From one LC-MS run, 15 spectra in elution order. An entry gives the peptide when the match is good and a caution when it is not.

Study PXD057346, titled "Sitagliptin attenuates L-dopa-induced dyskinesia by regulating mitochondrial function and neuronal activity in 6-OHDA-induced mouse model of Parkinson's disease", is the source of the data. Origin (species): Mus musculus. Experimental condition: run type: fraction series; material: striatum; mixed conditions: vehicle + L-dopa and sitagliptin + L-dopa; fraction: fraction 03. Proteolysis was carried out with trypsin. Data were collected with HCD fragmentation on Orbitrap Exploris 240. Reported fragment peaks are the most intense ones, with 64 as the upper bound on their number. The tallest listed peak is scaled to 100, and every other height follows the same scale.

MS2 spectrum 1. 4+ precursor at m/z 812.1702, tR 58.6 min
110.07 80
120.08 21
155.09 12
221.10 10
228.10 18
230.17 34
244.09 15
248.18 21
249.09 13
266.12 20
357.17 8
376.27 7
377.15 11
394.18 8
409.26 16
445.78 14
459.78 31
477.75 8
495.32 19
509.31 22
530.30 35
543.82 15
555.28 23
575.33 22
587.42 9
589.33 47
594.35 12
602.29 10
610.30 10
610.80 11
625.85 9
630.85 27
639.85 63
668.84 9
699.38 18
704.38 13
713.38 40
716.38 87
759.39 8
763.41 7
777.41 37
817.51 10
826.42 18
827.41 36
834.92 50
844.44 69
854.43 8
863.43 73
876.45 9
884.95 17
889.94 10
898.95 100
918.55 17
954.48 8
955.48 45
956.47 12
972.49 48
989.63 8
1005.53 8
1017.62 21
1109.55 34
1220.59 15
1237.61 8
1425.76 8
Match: [+229.1629]-K[+229.1629]TETVC[+57.0215]TFQDGALVQHQQWD[-18.0106]GK[+229.1629] [probable, 90%]
Mods: a TMT 6/10/11-plex tag on the N-terminus, a TMT 6/10/11-plex tag on K1, carbamidomethylation on C6, dehydration on D20 and a TMT 6/10/11-plex tag on K22
Error: -12.0 ppm
Explained intensity: 80%
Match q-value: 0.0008
Observed mass: 3244.652 Da
Order taken from the database: T2-E3, D20-G21
Fragment ions:
- 376.27: y1+
- 530.30: y3+
- 716.38: y4+
- 844.44: y5+
- 972.49: y6+
- 1109.55: y7+
- 555.28: y7++
- 1237.61: y8+
- 668.84: y9++
- 587.42: b1+
- 817.51: b3+
- 409.26: b3++
- 918.55: b4+
- 459.78: b4++
- 1017.62: b5+
- 509.31: b5++
- 589.33: b6++
- 639.85: b7++
- 1425.76: b8+
- 713.38: b8++
- 777.41: b9++
- 834.92: b10++
- 863.43: b11++
- 898.95: b12++
- 826.42: y5-H2O+
- 827.41: y5-NH3+
- 954.48: y6-H2O+
- 477.75: y6-H2O++
- 1220.59: y8-NH3+
- 610.30: y8-H2O++
- 610.80: y8-NH3++
- 630.85: b7-H2O++
- 704.38: b8-H2O++
- 854.43: b11-H2O++
- 889.94: b12-H2O++
- 989.63: a5+
- 244.09: QD internal
- 266.12: QH internal
- 357.17: DGAL internal
- 394.18: QHQ internal
- 110.07: imm(H)
- 120.08: imm(F)
- 230.17: cleaved tag

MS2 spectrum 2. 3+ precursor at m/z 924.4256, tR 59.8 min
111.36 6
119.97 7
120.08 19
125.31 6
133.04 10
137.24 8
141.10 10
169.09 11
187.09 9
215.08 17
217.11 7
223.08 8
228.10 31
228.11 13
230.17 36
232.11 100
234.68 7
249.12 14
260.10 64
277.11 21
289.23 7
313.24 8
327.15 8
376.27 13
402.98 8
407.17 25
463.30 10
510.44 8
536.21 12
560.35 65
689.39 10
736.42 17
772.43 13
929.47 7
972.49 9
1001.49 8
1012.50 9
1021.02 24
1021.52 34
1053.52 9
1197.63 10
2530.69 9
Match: C[+57.0215]VFEMPNENDK[+229.1629]LNDM[+15.9949]EPSK[+229.1629] [uncertain, 55%]; alternatively C[+57.0215]VFEM[+15.9949]PNENDK[+229.1629]LNDMEPSK[+229.1629] [outside chance, 30%]
These differ only in where the modification sits.
Observed mass: 2770.255 Da
Fragment ions (first sequence):
- 376.27: y1+
- 463.30: y2+
- 560.35: y3+
- 689.39: y4+
- 260.10: b2+
- 407.17: b3+
- 536.21: b4+
- 772.43: y5-CH4SO+
- 1001.49: y7-CH4SO+
- 133.04: a1+
- 232.11: a2+
- 249.12: FE-CO internal
- 277.11: FE internal
- 120.08: imm(F)
- 230.17: cleaved tag

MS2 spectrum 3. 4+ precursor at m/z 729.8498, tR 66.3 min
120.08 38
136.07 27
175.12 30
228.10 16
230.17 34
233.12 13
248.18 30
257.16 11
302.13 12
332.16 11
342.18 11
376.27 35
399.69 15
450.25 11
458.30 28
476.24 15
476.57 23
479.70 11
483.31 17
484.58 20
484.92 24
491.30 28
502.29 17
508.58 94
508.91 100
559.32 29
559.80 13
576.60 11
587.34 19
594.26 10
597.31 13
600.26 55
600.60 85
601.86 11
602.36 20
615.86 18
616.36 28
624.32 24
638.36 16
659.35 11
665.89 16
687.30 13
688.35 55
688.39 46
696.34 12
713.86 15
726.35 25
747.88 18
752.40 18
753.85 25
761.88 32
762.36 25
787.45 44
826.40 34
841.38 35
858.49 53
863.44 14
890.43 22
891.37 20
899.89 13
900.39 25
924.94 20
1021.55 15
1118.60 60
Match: [+229.1629]-GYFEDRRPSAN[+0.9840]C[+57.0215]DPYAVTEAIVR [favoured, 70%]; alternatively [+229.1629]-GYFEDRR[+0.9840]PSANC[+57.0215]DPYAVTEAIVR [outside chance, 10%]; alternatively [+229.1629]-GYFEDR[+0.9840]RPSANC[+57.0215]DPYAVTEAIVR [outside chance, 10%]
These differ only in where the modification sits.
Observed mass: 2915.370 Da
Fragment ions (first sequence):
- 175.12: y1+
- 458.30: y4+
- 587.34: y5+
- 688.39: y6+
- 787.45: y7+
- 858.49: y8+
- 1021.55: y9+
- 1118.60: y10+
- 450.25: b2+
- 597.31: b3+
- 726.35: b4+
- 841.38: b5+
- 762.36: b11++
- 508.58: b11+++
- 899.89: b13++
- 600.26: b13+++
- 257.16: y2-NH3+
- 696.34: b10-NH3++
- 753.85: b11-NH3++
- 891.37: b13-NH3++
- 302.13: TEA internal
- 332.16: PYA internal
- 120.08: imm(F)
- 136.07: imm(Y)
- 230.17: cleaved tag
- 508.91: b11+++ isotope
- 600.60: b13+++ isotope
- 900.39: b13++ isotope

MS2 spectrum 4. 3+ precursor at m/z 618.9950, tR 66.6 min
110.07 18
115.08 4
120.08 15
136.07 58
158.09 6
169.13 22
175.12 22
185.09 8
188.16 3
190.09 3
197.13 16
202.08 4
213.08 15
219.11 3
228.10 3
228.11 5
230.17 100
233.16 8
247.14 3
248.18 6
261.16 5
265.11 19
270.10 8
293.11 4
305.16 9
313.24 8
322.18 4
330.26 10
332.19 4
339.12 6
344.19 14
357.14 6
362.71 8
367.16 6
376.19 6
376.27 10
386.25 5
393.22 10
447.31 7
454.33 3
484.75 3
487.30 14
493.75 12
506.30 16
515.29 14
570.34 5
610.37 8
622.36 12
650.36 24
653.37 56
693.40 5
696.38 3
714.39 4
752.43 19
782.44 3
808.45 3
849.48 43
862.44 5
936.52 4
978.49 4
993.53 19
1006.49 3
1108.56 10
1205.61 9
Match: YEK[+229.1629]PDGSPVFIAFR [secure, 99%]
Mods: a TMT 6/10/11-plex tag on K3
Error: -13.3 ppm
Explained intensity: 79%
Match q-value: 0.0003
Observed mass: 1853.963 Da
Order taken from the database: Y1-E2
Fragment ions:
- 175.12: y1+
- 322.18: y2+
- 393.22: y3+
- 506.30: y4+
- 653.37: y5+
- 752.43: y6+
- 849.48: y7+
- 936.52: y8+
- 993.53: y9+
- 1108.56: y10+
- 1205.61: y11+
- 293.11: b2+
- 650.36: b3+
- 862.44: b5+
- 1006.49: b7+
- 158.09: y1-NH3+
- 305.16: y2-NH3+
- 376.19: y3-NH3+
- 265.11: a2+
- 622.36: a3+
- 978.49: a7+
- 169.13: PV-CO internal
- 185.09: SP internal
- 197.13: PV internal
- 213.08: PD internal
- 219.11: AF internal
- 233.16: FI-CO internal
- 247.14: VF internal
- 261.16: FI internal
- 270.10: PDG internal
- 332.19: FIA internal
- 344.19: PVF internal
- 357.14: PDGS internal
- 487.30: EK[+229.1629] internal
- 570.34: K[+229.1629]PD internal
- 120.08: imm(F)
- 136.07: imm(Y)
- 230.17: cleaved tag

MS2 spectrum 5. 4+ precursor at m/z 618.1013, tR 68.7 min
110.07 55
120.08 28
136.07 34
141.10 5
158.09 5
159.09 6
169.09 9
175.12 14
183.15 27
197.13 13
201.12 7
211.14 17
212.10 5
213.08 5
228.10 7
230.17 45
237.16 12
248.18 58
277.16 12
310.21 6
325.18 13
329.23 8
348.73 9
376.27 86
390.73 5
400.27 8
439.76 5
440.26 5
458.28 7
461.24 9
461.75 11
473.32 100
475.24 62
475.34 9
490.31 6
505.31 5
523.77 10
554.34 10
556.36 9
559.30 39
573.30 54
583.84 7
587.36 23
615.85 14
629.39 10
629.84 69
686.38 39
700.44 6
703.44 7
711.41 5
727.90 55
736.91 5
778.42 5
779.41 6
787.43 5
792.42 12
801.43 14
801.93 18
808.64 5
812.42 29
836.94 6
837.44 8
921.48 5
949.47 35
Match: [+229.1629]-VAPEEH[+57.0215]PVLLTEAPLNPK[+229.1629] [outside chance, 35%]; alternatively [+229.1629]-VAPE[+57.0215]EHPVLLTEAPLNPK[+229.1629] [outside chance, 20%]; alternatively [+229.1629]-VAPEE[+57.0215]HPVLLTEAPLNPK[+229.1629] [outside chance, 20%]
These differ only in where the modification sits.
Observed mass: 2468.376 Da
Fragment ions (first sequence):
- 376.27: y1+
- 473.32: y2+
- 237.16: y2++
- 587.36: y3+
- 700.44: y4+
- 329.23: b1+
- 400.27: b2+
- 949.47: b6+
- 475.24: b6++
- 523.77: b7++
- 573.30: b8++
- 629.84: b9++
- 686.38: b10++
- 736.91: b11++
- 801.43: b12++
- 836.94: b13++
- 727.90: b11-H2O++
- 792.42: b12-H2O++
- 921.48: a6+
- 141.10: AP-CO internal
- 169.09: AP internal
- 183.15: PL-CO internal
- 197.13: PV internal
- 211.14: PL internal
- 212.10: NP internal
- 310.21: PVL internal
- 325.18: PLN internal
- 110.07: imm(H)
- 230.17: cleaved tag
- 801.93: b12++ isotope
- 837.44: b13++ isotope

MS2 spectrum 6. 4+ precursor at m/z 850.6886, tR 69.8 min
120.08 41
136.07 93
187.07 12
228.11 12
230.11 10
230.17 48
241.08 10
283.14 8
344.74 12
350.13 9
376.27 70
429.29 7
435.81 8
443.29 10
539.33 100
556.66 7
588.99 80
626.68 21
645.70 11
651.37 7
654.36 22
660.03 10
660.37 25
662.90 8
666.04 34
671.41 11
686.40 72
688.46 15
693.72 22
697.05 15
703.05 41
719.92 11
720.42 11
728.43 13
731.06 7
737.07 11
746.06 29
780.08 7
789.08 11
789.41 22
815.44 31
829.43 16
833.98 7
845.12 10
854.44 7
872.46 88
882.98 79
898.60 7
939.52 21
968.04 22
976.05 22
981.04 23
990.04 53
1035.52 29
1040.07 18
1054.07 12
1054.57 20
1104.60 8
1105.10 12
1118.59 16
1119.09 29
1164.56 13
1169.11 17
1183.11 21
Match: [+229.1629]-TK[+229.1629]PIWTRNPDD[-18.0106]ITQEEYGEFYK[+229.1629] [uncertain, 45%]; alternatively [+229.1629]-TK[+229.1629]PIWTRNPD[-18.0106]DITQEEYGEFYK[+229.1629] [uncertain, 40%]
These differ only in where the modification sits.
Observed mass: 3398.725 Da
Fragment ions (first sequence):
- 376.27: y1+
- 539.33: y2+
- 686.40: y3+
- 815.44: y4+
- 872.46: y5+
- 1035.52: y6+
- 1164.56: y7+
- 688.46: b2+
- 344.74: b2++
- 898.60: b4+
- 671.41: b7++
- 728.43: b8++
- 556.66: b10+++
- 882.98: b11++
- 588.99: b11+++
- 939.52: b12++
- 626.68: b12+++
- 990.04: b13++
- 660.37: b13+++
- 1054.07: b14++
- 703.05: b14+++
- 1118.59: b15++
- 746.06: b15+++
- 1183.11: b16++
- 789.08: b16+++
- 854.44: y5-H2O+
- 662.90: b7-NH3++
- 719.92: b8-NH3++
- 981.04: b13-H2O++
- 187.07: GE internal
- 230.11: TQ internal
- 350.13: EYG internal
- 654.36: PIWTR internal
- 120.08: imm(F)
- 136.07: imm(Y)
- 230.17: cleaved tag
- 720.42: b8-NH3++ isotope
- 789.41: b16+++ isotope
- 1054.57: b14++ isotope
- 1119.09: b15++ isotope

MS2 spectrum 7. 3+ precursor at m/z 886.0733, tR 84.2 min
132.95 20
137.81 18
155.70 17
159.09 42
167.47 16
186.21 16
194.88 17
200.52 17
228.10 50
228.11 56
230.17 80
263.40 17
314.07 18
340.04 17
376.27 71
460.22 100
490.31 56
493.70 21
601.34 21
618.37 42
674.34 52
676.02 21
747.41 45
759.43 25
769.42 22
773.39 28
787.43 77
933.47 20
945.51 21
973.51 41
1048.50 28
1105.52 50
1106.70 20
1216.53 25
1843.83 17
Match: [+229.1629]-DN[+0.9840]LTLWTSDM[+15.9949]QGDGEEQNK[+229.1629] [probable, 95%]
Mods: a TMT 6/10/11-plex tag on the N-terminus, deamidation on N2, oxidation on M10 and a TMT 6/10/11-plex tag on K19
Error: -14.9 ppm
Explained intensity: 68%
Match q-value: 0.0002
Observed mass: 2655.198 Da
Order taken from the database: D1-N2, L3-T4, T7-Q11, G14-E15
Fragment ions:
- 376.27: y1+
- 490.31: y2+
- 618.37: y3+
- 747.41: y4+
- 933.47: y6+
- 1048.50: y7+
- 1105.52: y8+
- 460.22: b2+
- 674.34: b4+
- 787.43: b5+
- 973.51: b6+
- 601.34: y3-NH3+
- 1216.53: y9-NH3+
- 769.42: b5-H2O+
- 759.43: a5+
- 945.51: a6+
- 159.09: imm(W)
- 230.17: cleaved tag

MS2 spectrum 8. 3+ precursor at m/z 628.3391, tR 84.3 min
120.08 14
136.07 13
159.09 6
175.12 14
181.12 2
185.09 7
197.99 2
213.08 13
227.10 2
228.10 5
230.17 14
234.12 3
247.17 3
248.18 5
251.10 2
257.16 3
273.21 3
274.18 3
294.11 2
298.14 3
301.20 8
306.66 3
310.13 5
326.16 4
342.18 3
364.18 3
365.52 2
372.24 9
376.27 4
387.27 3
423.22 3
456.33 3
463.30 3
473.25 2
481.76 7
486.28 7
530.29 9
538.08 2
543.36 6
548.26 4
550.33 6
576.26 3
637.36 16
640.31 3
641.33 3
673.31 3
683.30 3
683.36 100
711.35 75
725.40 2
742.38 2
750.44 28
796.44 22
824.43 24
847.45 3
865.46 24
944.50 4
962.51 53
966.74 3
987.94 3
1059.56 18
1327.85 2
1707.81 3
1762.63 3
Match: [+229.1629]-AANN[-17.0265]GALPPDLSYIVR [favoured, 70%]
Observed mass: 1881.995 Da
Fragment ions:
- 175.12: y1+
- 274.18: y2+
- 387.27: y3+
- 550.33: y4+
- 637.36: y5+
- 750.44: y6+
- 865.46: y7+
- 962.51: y8+
- 481.76: y8++
- 1059.56: y9+
- 530.29: y9++
- 301.20: b1+
- 372.24: b2+
- 486.28: b3+
- 640.31: b5+
- 711.35: b6+
- 824.43: b7+
- 257.16: y2-NH3+
- 847.45: y7-H2O+
- 944.50: y8-H2O+
- 473.25: y8-NH3++
- 273.21: a1+
- 683.36: a6+
- 796.44: a7+
- 185.09: PD-CO internal
- 213.08: PD internal
- 251.10: SY internal
- 310.13: PPD internal
- 326.16: PDL internal
- 364.18: LSY internal
- 423.22: LPPD internal
- 576.26: PDLSY internal
- 673.31: PPDLSY internal
- 136.07: imm(Y)
- 230.17: cleaved tag

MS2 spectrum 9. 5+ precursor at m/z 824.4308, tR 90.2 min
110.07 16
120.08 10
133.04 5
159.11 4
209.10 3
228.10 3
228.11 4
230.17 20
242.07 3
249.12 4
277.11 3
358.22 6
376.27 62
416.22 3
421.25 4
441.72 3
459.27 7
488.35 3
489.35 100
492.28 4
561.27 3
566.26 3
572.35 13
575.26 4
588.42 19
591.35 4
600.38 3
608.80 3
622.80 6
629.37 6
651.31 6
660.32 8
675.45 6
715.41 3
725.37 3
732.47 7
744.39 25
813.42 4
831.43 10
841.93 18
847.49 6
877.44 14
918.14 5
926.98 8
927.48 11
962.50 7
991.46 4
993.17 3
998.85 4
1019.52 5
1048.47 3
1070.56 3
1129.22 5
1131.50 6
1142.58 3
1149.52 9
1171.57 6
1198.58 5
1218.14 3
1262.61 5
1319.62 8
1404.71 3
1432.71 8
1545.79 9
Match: [+229.1629]-QTIGN[+0.9840]SC[+57.0215]GTIGLIHAVANNQDK[+229.1629]LEFEDGSVLK[+229.1629] selected as M+1 [probable, 85%]
Mods: a TMT 6/10/11-plex tag on the N-terminus, deamidation on N5, carbamidomethylation on C7, a TMT 6/10/11-plex tag on K22 and a TMT 6/10/11-plex tag on K32
Explained intensity: 85%
Observed mass: 4117.118 Da (M+1 peak)
Order taken from the database: N19-K22, L23-E24, F25-E26
Fragment ions:
- 376.27: y1+
- 489.35: y2+
- 588.42: y3+
- 675.45: y4+
- 732.47: y5+
- 847.49: y6+
- 1218.14: y18++
- 358.22: b1+
- 459.27: b2+
- 572.35: b3+
- 629.37: b4+
- 744.39: b5+
- 831.43: b6+
- 991.46: b7+
- 1048.47: b8+
- 1149.52: b9+
- 1262.61: b10+
- 1319.62: b11+
- 1432.71: b12+
- 1545.79: b13+
- 841.93: b14++
- 877.44: b15++
- 926.98: b16++
- 962.50: b17++
- 1019.52: b18++
- 918.14: b22+++
- 998.85: b24+++
- 1129.22: b27+++
- 813.42: b6-H2O+
- 1131.50: b9-H2O+
- 1404.71: a12+
- 209.10: HA internal
- 249.12: EF-CO internal
- 277.11: EF internal
- 421.25: GLIH internal
- 600.38: K[+229.1629]LE internal
- 715.41: DK[+229.1629]LE internal
- 110.07: imm(H)
- 120.08: imm(F)
- 133.04: imm(C(cam))
- 230.17: cleaved tag
- 927.48: b16++ isotope

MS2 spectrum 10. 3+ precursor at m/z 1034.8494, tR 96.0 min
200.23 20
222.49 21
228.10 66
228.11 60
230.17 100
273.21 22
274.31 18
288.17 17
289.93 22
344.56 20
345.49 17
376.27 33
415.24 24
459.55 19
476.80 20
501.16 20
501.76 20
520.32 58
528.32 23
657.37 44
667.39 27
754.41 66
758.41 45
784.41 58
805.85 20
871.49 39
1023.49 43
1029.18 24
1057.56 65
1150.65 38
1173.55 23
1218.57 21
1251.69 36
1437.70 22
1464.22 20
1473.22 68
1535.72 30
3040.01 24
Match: [+229.1629]-AGGIETIAN[+0.9840]EFSDRC[+57.0215]TPSVISFGSK[+229.1629] [probable, 90%]
Mods: a TMT 6/10/11-plex tag on the N-terminus, deamidation on N9, carbamidomethylation on C15 and a TMT 6/10/11-plex tag on K25
Error: -15.5 ppm
Explained intensity: 61%
Observed mass: 3101.526 Da
Order taken from the database: A1-G3, A8-N9, E10-D13, R14-C15, P17-I20, G23-S24
Fragment ions:
- 376.27: y1+
- 520.32: y3+
- 667.39: y4+
- 754.41: y5+
- 1150.65: y9+
- 1251.69: y10+
- 784.41: y12++
- 1023.49: y16++
- 415.24: b3+
- 528.32: b4+
- 657.37: b5+
- 758.41: b6+
- 871.49: b7+
- 1057.56: b9+
- 1535.72: b13+
- 1218.57: b21++
- 273.21: a1+
- 1029.18: parent-NH3+++
- 230.17: cleaved tag

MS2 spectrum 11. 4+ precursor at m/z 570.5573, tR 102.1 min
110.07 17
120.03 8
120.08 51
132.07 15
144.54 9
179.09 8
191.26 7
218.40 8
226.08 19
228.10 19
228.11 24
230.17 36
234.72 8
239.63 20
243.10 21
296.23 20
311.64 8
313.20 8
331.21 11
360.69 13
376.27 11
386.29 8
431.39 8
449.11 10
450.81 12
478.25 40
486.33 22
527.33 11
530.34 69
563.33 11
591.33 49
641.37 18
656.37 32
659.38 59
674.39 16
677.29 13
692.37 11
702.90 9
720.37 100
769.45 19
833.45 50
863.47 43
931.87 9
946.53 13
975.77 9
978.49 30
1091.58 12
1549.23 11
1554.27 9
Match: [+229.1629]-TM[+15.9949]LELLNQLDGFEAT[-18.0106]K[+229.1629] [probable, 90%]
Mods: a TMT 6/10/11-plex tag on the N-terminus, oxidation on M2, dehydration on T15 and a TMT 6/10/11-plex tag on K16
Error: -12.4 ppm
Explained intensity: 67%
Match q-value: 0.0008
Observed mass: 2278.200 Da
Order taken from the database: N7-Q8, G11-F12, A14-T15
Fragment ions:
- 376.27: y1+
- 530.34: y3+
- 659.38: y4+
- 863.47: y6+
- 978.49: y7+
- 1091.58: y8+
- 331.21: b1+
- 478.25: b2+
- 591.33: b3+
- 720.37: b4+
- 833.45: b5+
- 946.53: b6+
- 641.37: y4-H2O+
- 527.33: b3-CH4SO+
- 656.37: b4-CH4SO+
- 769.45: b5-CH4SO+
- 563.33: a3+
- 692.37: a4+
- 243.10: NQ internal
- 120.08: imm(F)
- 230.17: cleaved tag

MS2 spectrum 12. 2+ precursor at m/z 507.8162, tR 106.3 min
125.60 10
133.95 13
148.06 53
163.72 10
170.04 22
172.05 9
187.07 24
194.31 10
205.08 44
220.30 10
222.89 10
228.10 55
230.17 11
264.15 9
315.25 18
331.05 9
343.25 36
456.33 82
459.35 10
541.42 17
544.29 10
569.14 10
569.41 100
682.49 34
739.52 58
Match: [+229.1629]-LLLLGAGE [probable, 85%]; alternatively [+229.1629]-ILLLGAGE [outside chance, 10%]
These differ only by I and L, which have the same mass.
Mods: a TMT 6/10/11-plex tag on the N-terminus
Error: -14.3 ppm
Explained intensity: 71%
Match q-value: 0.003
Observed mass: 1013.618 Da
Termini: one end was not made by the enzyme
Order taken from the database: none
Fragment ions (first sequence):
- 148.06: y1+
- 205.08: y2+
- 343.25: b1+
- 456.33: b2+
- 569.41: b3+
- 682.49: b4+
- 739.52: b5+
- 187.07: y2-H2O+
- 315.25: a1+
- 541.42: a3+
- 230.17: cleaved tag

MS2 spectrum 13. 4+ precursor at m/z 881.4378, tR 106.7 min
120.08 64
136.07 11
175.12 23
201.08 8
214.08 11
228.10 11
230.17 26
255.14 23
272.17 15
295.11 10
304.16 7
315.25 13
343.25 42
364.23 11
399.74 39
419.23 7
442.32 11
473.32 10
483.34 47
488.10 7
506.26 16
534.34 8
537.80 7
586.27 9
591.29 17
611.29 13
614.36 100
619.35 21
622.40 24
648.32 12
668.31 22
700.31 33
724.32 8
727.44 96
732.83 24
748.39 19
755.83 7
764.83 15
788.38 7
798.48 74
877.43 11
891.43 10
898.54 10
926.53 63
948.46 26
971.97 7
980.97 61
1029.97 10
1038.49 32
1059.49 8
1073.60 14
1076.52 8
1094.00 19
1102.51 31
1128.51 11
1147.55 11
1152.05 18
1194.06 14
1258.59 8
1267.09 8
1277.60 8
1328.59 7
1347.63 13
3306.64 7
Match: [+229.1629]-IVGDLAQFM[+15.9949]VQN[+0.9840]GLSRAEAEAQAEELSFPR [probable, 90%]
Mods: a TMT 6/10/11-plex tag on the N-terminus, oxidation on M9 and deamidation on N12
Error: -12.5 ppm
Explained intensity: 68%
Observed mass: 3521.722 Da
Order taken from the database: G3-D4, G13-E18, A19-E20
Fragment ions:
- 175.12: y1+
- 272.17: y2+
- 419.23: y3+
- 506.26: y4+
- 619.35: y5+
- 748.39: y6+
- 877.43: y7+
- 948.46: y8+
- 1076.52: y9+
- 1147.55: y10+
- 1347.63: y12+
- 980.97: y18++
- 1038.49: y19++
- 1102.51: y20++
- 1152.05: y21++
- 343.25: b1+
- 442.32: b2+
- 614.36: b4+
- 727.44: b5+
- 798.48: b6+
- 926.53: b7+
- 1073.60: b8+
- 255.14: y2-NH3+
- 1059.49: y9-NH3+
- 1258.59: y11-H2O+
- 971.97: y18-H2O++
- 1029.97: y19-NH3++
- 1094.00: y20-NH3++
- 315.25: a1+
- 898.54: a7+
- 201.08: AE internal
- 295.11: FM[+15.9949] internal
- 120.08: imm(F)
- 230.17: cleaved tag

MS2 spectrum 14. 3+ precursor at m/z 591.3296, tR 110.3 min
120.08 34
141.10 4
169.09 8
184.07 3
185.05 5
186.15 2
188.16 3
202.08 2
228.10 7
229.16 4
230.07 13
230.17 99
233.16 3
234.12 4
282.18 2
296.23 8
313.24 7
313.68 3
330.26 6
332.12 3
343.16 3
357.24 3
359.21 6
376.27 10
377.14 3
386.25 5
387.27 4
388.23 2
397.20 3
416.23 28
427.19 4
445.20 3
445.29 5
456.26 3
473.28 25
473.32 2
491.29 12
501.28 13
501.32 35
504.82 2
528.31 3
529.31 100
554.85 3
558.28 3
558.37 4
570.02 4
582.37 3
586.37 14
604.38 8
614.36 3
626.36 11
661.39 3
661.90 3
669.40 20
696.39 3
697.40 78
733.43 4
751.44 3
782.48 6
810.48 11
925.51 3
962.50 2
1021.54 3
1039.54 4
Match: unassigned
Observed mass: 1770.967 Da

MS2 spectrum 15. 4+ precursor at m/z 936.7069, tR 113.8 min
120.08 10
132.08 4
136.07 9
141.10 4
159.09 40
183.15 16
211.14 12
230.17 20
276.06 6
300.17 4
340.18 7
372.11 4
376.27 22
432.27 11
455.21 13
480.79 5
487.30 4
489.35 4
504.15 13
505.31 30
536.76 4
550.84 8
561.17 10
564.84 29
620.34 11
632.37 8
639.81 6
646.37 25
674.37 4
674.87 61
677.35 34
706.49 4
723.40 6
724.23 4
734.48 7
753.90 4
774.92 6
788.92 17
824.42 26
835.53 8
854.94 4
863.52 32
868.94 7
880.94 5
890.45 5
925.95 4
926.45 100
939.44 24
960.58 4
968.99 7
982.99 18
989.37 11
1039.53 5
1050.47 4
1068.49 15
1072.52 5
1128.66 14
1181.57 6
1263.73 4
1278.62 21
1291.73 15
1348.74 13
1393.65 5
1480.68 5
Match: [+229.1629]-FK[+229.1629]EPPAYGPMC[+57.0215]DILWSDPLEDFGN[+0.9840]EK[+229.1629] [secure, 99%]
Mods: a TMT 6/10/11-plex tag on the N-terminus, a TMT 6/10/11-plex tag on K2, carbamidomethylation on C11, deamidation on N24 and a TMT 6/10/11-plex tag on K26
Error: -13.9 ppm
Explained intensity: 88%
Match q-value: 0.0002
Observed mass: 3742.798 Da
Order taken from the database: F1-K2, P5-A6
Fragment ions:
- 376.27: y1+
- 505.31: y2+
- 620.34: y3+
- 677.35: y4+
- 824.42: y5+
- 939.44: y6+
- 1068.49: y7+
- 1181.57: y8+
- 1278.62: y9+
- 639.81: y9++
- 1393.65: y10+
- 1480.68: y11+
- 734.48: b2+
- 863.52: b3+
- 432.27: b3++
- 960.58: b4+
- 480.79: b4++
- 1128.66: b6+
- 564.84: b6++
- 1291.73: b7+
- 646.37: b7++
- 1348.74: b8+
- 674.87: b8++
- 723.40: b9++
- 788.92: b10++
- 868.94: b11++
- 926.45: b12++
- 982.99: b13++
- 1039.53: b14++
- 487.30: y2-H2O+
- 1050.47: y7-H2O+
- 706.49: a2+
- 835.53: a3+
- 1263.73: a7+
- 183.15: PL-CO internal
- 211.14: PL internal
- 276.06: C[+57.0215]D internal
- 300.17: LW internal
- 340.18: PLE internal
- 455.21: DPLE internal
- 504.15: PMC[+57.0215]D internal
- 120.08: imm(F)
- 136.07: imm(Y)
- 159.09: imm(W)
- 230.17: cleaved tag